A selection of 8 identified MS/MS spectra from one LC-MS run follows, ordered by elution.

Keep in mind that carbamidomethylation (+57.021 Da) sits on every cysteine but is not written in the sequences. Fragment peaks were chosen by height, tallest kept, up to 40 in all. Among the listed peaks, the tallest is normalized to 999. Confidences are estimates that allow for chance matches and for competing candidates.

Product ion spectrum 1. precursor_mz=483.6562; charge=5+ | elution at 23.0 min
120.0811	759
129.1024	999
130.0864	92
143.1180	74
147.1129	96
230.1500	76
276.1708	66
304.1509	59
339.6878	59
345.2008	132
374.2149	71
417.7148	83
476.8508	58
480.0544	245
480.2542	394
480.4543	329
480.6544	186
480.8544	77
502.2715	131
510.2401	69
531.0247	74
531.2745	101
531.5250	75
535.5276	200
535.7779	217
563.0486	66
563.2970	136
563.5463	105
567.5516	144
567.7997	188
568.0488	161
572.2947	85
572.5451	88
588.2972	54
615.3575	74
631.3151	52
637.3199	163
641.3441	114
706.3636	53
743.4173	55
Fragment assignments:
mz,ion
147.1129,y1
345.2008,y5^2+
502.2715,y11^3+
588.2972,y13^3+
637.3199,y14^3+
276.1708,b2
129.1024,y1-H2O
130.0864,y1-NH3
480.0544,p-H2O^5+
480.2542,p-NH3^5+
120.0811,F immonium
480.4543,p-NH3^5+ 13C
480.6544,p-NH3^5+ 13C2
480.8544,p-NH3^5+ 13C3
Top hit: FKTKFEECRKEIEEREKK
Confidence in the match: 0.90
Calculated monoisotopic mass: 2413.2424 Da | Backbone bonds with an ion: 6 of 17 | Organism: Homo sapiens
Probable second peptide in the scan: RHTDPVQLQAAGR (3+, m/z 483.60): y4 374.2149, b4 510.2401, y6 615.3575, b6 706.3636, y7 743.4173

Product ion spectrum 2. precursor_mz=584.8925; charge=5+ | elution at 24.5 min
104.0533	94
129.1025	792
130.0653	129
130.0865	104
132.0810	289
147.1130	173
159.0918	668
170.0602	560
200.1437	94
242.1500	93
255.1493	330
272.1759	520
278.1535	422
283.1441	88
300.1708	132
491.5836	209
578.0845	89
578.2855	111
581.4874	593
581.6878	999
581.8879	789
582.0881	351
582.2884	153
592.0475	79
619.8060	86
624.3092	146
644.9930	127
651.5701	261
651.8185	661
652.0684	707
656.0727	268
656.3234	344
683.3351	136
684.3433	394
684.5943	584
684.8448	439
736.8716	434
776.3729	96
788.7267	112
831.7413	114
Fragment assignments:
mz,ion
147.1130,y1
278.1535,y2
736.8716,y13^2+
491.5836,y13^3+
644.9930,y18^3+
683.3351,y19^3+
788.7267,y22^3+
831.7413,y23^3+
300.1708,b2
129.1025,y1-H2O
130.0865,y1-NH3
272.1759,a2
581.4874,p-NH3^5+
104.0533,M immonium
159.0918,W immonium
581.6878,p-NH3^5+ 13C
581.8879,p-NH3^5+ 13C2
582.0881,p-NH3^5+ 13C3
Top hit: WLQETSKDSSGTKPANKRPMSSPEMK
Confidence in the match: 0.90
Calculated monoisotopic mass: 2919.4219 Da | Backbone bonds with an ion: 8 of 25 | Organism: Homo sapiens

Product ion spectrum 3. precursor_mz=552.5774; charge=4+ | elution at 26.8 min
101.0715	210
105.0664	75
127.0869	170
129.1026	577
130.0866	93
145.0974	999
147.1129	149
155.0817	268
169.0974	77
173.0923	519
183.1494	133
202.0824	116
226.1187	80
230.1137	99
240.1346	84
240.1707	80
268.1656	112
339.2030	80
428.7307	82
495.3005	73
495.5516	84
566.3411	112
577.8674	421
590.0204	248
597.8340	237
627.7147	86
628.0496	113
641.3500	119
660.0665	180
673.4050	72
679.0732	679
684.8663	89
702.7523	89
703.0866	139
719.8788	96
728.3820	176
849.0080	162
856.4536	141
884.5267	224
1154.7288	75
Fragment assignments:
mz,ion
147.1129,y1
1154.7288,y11
577.8674,y11^2+
849.0080,y16^2+
566.3411,y16^3+
884.5267,y17^2+
590.0204,y17^3+
627.7147,y18^3+
660.0665,y19^3+
495.3005,y19^4+
679.0732,y20^3+
702.7523,y21^3+
173.0923,b2
230.1137,b3
129.1026,y1-H2O
130.0866,y1-NH3
155.0817,b2-H2O
145.0974,a2
169.0974,int. PA
226.1187,int. QP
268.1656,int. GPI
339.2030,int. AGPI
101.0715,Q immonium
495.5516,y19^4+ 13C
628.0496,y18^3+ 13C
703.0866,y21^3+ 13C
Top hit: TAGPIASAQKQPAGKVQIVSKK
Confidence in the match: 0.90
Calculated monoisotopic mass: 2206.2798 Da | Backbone bonds with an ion: 8 of 21 | Organism: Homo sapiens

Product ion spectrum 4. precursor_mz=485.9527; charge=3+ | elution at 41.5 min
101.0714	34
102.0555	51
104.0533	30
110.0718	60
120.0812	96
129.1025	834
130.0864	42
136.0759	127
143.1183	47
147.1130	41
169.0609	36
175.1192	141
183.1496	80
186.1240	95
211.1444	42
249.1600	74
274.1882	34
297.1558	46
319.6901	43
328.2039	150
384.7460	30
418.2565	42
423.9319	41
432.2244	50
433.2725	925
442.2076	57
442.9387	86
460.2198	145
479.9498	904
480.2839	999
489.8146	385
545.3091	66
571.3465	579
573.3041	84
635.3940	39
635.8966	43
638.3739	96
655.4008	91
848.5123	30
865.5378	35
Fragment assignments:
mz,ion
175.1192,y1
274.1882,y2
655.4008,y5
328.2039,y5^2+
384.7460,y6^2+
865.5378,y7
433.2725,y7^2+
489.8146,y8^2+
571.3465,y9^2+
635.3940,y10^2+
423.9319,y10^3+
442.9387,y11^3+
638.3739,y5-NH3
319.6901,y5-NH3^2+
848.5123,y7-NH3
169.0609,b2-H2O
297.1558,b3-H2O
460.2198,b4-H2O
573.3041,b5-H2O
102.0555,a1
479.9498,p-H2O^3+
183.1496,int. IP-CO
186.1240,int. GK
211.1444,int. IP
101.0714,Q immonium
136.0759,Y immonium
480.2839,p-H2O^3+ 13C
635.8966,y10^2+ 13C
Top hit: EGKYIPLPQRVR
Confidence in the match: 0.99
Calculated monoisotopic mass: 1454.8358 Da | Backbone bonds with an ion: 9 of 11 | Organism: Homo sapiens

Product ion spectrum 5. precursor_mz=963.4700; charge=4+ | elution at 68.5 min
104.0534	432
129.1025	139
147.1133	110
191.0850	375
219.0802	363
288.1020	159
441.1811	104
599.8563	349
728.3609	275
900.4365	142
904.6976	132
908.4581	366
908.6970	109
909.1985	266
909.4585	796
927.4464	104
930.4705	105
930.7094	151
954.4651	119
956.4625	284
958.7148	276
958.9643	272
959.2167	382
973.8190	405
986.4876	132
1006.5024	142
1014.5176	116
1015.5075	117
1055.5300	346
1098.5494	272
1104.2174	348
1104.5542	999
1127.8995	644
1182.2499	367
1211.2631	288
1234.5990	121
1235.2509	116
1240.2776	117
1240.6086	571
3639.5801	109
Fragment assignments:
mz,ion
147.1133,y1
986.4876,y8
728.3609,y13^2+
930.4705,y23^3+
1104.2174,y27^3+
1127.8995,y28^3+
1182.2499,y29^3+
1211.2631,y30^3+
908.6970,y30^4+
1240.2776,y31^3+
219.0802,b2
1235.2509,b31^3+
129.1025,y1-H2O
288.1020,b3-H2O
191.0850,a2
958.7148,p-H2O^4+
958.9643,p-NH3^4+
104.0534,M immonium
959.2167,p-NH3^4+ 13C
1104.5542,y27^3+ 13C
1240.6086,y31^3+ 13C
Top hit: MSSYAFFVQTCREEHKKKHPDASVNFSEFSKK with an M+1 precursor
Confidence in the match: 0.90
Calculated monoisotopic mass: 3848.8403 Da | Backbone bonds with an ion: 9 of 31 | Organism: Homo sapiens

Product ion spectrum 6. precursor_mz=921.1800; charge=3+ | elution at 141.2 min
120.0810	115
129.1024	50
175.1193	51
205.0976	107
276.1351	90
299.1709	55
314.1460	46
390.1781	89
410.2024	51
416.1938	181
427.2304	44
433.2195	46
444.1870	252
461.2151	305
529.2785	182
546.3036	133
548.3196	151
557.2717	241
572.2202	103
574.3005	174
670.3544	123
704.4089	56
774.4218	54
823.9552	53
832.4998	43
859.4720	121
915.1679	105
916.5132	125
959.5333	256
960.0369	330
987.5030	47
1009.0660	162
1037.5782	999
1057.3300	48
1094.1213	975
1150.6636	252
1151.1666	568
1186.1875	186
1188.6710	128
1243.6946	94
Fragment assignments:
mz,ion
175.1193,y1
548.3196,y4
704.4089,y6
832.4998,y7
1188.6710,y11
774.4218,y14^2+
823.9552,y15^2+
859.4720,y16^2+
959.5333,y18^2+
1009.0660,y19^2+
1037.5782,y20^2+
1094.1213,y21^2+
1150.6636,y22^2+
1186.1875,y23^2+
205.0976,b2
276.1351,b3
390.1781,b4
461.2151,b5
574.3005,b6
444.1870,b5-NH3
557.2717,b6-NH3
670.3544,b7-NH3
433.2195,a5
546.3036,a6
915.1679,p-NH3^3+
299.1709,int. NAI
314.1460,int. GANA
120.0810,F immonium
960.0369,y18^2+ 13C
1151.1666,y22^2+ 13C
Top hit: FGANAILGVSLAVCKAGAVEKGVPLYR with an M+1 precursor
Confidence in the match: 0.90
Calculated monoisotopic mass: 2759.5156 Da | Backbone bonds with an ion: 16 of 26 | Organism: Homo sapiens

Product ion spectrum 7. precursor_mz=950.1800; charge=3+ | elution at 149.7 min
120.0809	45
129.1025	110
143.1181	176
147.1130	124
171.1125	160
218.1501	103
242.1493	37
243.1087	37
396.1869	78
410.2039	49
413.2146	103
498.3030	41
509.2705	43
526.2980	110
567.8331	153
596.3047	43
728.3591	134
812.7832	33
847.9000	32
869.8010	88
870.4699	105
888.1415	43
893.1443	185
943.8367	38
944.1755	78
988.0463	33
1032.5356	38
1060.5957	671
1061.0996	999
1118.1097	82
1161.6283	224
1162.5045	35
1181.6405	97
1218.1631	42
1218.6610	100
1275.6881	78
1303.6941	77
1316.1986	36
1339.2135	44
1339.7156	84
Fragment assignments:
mz,ion
147.1130,y1
218.1501,y2
567.8331,y11^2+
1060.5957,y20^2+
1118.1097,y21^2+
1161.6283,y22^2+
1218.1631,y23^2+
1303.6941,y25^2+
1339.2135,y26^2+
893.1443,y26^3+
171.1125,b2
242.1493,b3
413.2146,b5
526.2980,b6
728.3591,b8
129.1025,y1-H2O
396.1869,b5-NH3
509.2705,b6-NH3
596.3047,b7-NH3
143.1181,a2
498.3030,a6
943.8367,p-H2O^3+
944.1755,p-NH3^3+
243.1087,int. AGN
120.0809,F immonium
1061.0996,y20^2+ 13C
1218.6610,y23^2+ 13C
1339.7156,y26^2+ 13C
Top hit: AVAGNISDPGLQKSFLDSGYRILGAVAK with an M+1 precursor
Confidence in the match: 0.90
Calculated monoisotopic mass: 2846.5290 Da | Backbone bonds with an ion: 9 of 27 | Organism: Homo sapiens

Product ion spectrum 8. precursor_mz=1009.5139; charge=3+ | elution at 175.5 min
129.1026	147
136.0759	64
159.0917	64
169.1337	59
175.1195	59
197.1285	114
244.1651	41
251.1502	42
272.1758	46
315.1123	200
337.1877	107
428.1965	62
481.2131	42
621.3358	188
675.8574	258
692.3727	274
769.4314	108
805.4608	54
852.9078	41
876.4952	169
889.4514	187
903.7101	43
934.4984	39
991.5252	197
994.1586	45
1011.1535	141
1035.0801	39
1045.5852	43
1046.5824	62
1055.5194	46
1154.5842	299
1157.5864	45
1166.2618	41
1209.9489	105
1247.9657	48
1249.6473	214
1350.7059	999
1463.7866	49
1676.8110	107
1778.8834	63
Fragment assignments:
mz,ion
175.1195,y1
621.3358,y5
692.3727,y6
805.4608,y7
876.4952,y8
991.5252,y9
1154.5842,y10
1350.7059,y12
675.8574,y12^2+
1463.7866,y13
889.4514,y16^2+
769.4314,b7
1045.5852,b9
1249.6473,b11
272.1758,a2
169.1337,int. PV-CO
197.1285,int. PV
315.1123,int. PGC
428.1965,int. PGCL
481.2131,int. YLGM[Oxidation]
136.0759,Y immonium
159.0917,W immonium
Top hit: WLKGQGVYLGM[Oxidation]PGCLPVYDALAGEFIR
Confidence in the match: 0.90
Calculated monoisotopic mass: 3025.5194 Da | Backbone bonds with an ion: 12 of 26 | Organism: Homo sapiens

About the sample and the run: organism=Homo sapiens. Recorded for this sample: strain: K562; material: cytoplasmic fraction; extract: total protein; method: nanoLC-MS/MS Q Exactive Plus, data-dependent; fraction: unfractionated. The peptides come from proteins digested with trypsin. Fragmented using HCD.